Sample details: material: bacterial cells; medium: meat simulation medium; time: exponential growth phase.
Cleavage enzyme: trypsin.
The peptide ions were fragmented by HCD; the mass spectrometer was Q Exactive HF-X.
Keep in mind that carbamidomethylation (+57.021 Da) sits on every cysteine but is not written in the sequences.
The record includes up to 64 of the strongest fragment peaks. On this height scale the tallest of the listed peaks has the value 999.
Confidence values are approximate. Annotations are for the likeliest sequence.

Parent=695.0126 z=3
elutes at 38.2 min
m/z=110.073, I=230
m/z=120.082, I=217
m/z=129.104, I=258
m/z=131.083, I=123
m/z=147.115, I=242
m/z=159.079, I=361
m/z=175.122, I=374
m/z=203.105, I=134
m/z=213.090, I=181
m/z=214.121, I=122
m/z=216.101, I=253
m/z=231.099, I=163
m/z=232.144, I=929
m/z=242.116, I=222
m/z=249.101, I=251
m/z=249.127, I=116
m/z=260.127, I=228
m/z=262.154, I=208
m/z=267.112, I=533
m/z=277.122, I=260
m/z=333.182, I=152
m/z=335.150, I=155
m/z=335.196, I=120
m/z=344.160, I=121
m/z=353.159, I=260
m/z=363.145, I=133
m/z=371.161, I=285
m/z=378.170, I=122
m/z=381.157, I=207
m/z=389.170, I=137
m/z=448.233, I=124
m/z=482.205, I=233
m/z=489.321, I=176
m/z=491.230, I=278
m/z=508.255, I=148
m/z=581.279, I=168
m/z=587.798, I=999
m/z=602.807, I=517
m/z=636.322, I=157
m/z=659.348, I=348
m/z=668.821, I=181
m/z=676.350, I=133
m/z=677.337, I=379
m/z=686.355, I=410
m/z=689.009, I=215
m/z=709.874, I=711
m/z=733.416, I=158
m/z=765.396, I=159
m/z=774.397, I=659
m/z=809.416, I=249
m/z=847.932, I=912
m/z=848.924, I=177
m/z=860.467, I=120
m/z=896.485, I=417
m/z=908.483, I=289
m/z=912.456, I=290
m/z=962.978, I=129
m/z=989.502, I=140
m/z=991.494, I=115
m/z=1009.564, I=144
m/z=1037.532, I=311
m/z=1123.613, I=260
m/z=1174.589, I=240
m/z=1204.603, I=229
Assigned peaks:
175.122 → y1 +R
262.154 → y2 +S
489.321 → y4 +KV
860.467 → y7 +QQD
989.502 → y8 +E
1204.603 → y10 +SQ
602.807 → y10^2
659.348 → y11^2 +L
709.874 → y12^2 +T
774.397 → y13^2 +E
847.932 → y14^2 +F
912.456 → y15^2 +E
962.978 → y16^2 +T
991.494 → y17^2 +G
159.079 → b2 +TG
260.127 → b3 +T
389.170 → b4 +E
765.396 → y13-18^2
242.116 → b3-18
371.161 → b4-18
131.083 → a2
689.009 → parent-18^3
378.170 → internal TEF
120.082 → immonium F
Suggested sequence: TGTEFETLSQEQQDKVSR (very high)
Elemental formula: C86H139N25O35; Theoretical neutral mass: 2081.9865 Da; Precursor mass error: +14.1 ppm; Share of listed intensity explained: 41%; Bond coverage: 13 of 17; Protein: FMN dependent NADH:quinone oxidoreductase (azoR, A0AAW9JPA9); Taxon: Carnobacterium maltaromaticum; Precursor neutral mass: 2082.016 Da
Apparently also in the isolation window: SQHEVLTFDADK/2 at m/z 695.34, with y1 147.115, b2 216.101, y3 333.182, b3 353.159, b4 482.205, b5 581.279, y7 809.416, y8 908.483, y9 1037.532, y10 1174.589